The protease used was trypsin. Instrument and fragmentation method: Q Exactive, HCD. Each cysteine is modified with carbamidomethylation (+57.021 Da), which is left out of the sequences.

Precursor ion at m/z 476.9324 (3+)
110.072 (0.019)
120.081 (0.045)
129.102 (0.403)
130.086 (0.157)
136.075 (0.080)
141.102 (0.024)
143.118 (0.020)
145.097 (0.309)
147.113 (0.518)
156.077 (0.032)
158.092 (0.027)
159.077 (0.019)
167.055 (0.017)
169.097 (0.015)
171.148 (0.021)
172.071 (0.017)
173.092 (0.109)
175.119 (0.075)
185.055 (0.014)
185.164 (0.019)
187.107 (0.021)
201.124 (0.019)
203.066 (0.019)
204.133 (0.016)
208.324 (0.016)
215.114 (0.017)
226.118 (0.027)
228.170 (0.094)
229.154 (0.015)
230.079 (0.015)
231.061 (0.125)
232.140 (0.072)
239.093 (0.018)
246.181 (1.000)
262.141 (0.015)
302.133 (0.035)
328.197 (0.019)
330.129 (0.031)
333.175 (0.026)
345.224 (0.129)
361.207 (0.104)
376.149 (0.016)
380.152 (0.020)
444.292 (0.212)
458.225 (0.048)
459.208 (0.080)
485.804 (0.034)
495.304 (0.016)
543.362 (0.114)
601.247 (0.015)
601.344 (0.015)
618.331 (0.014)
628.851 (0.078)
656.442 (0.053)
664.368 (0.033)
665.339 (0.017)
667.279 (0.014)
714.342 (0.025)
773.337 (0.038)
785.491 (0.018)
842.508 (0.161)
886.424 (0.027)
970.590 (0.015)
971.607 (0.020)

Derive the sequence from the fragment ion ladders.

Precursor neutral mass is 1427.775 Da (m/z 476.9324, charge state 3+).

y ladder (C-terminus first), start = water + proton (19.018):
y1 175.119: +156.101 = R
y2 232.140: +57.021 = G
y3 345.224: +113.084 = L/I
y4 444.292: +99.068 = V
y5 543.362: +99.070 = V
y6 656.442: +113.080 = L/I
y7 785.491: +129.049 = E
y8 842.508: +57.017 = G
y9 970.590: +128.082 = K
Subtracting the last y ion from MH+: 458.19 = an unresolved gap

b fragments, read from the N-terminus, starting with one proton (1.007):
b2 173.092: +172.085 = maybe A + T; order not shown
b(n) 773.337: +600.245 = an unresolved gap
b(n) 886.424: +113.087 = L/I

Joining the ladders at b 173.092 and y 970.590: 286.11 = an unresolved gap

Result: <172.085><286.11>KGELVVLGR, incomplete where a mass is shown. Mass does not tell L from I, so L stands for either.

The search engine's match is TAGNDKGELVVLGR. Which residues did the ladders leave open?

TA weighs 172.085, for the gap of 172.085.
GND weighs 286.091, for the gap of 286.11.
Peptide mass: 1427.773 Da (calculated).

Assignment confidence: firm
What each peak is: 175.119 y(1)+ | 232.140 y(2)+ | 345.224 y(3)+ | 444.292 y(4)+ | 543.362 y(5)+ | 656.442 y(6)+ | 785.491 y(7)+ | 842.508 y(8)+ | 970.590 y(9)+ | 485.804 y(9)++ | 628.851 y(12)++ | 664.368 y(13)++ | 173.092 b(2)+ | 773.337 b(8)+ | 886.424 b(9)+ | 158.092 y(1)-NH3+ | 215.114 y(2)-NH3+ | 328.197 y(3)-NH3+ | 145.097 a(2)+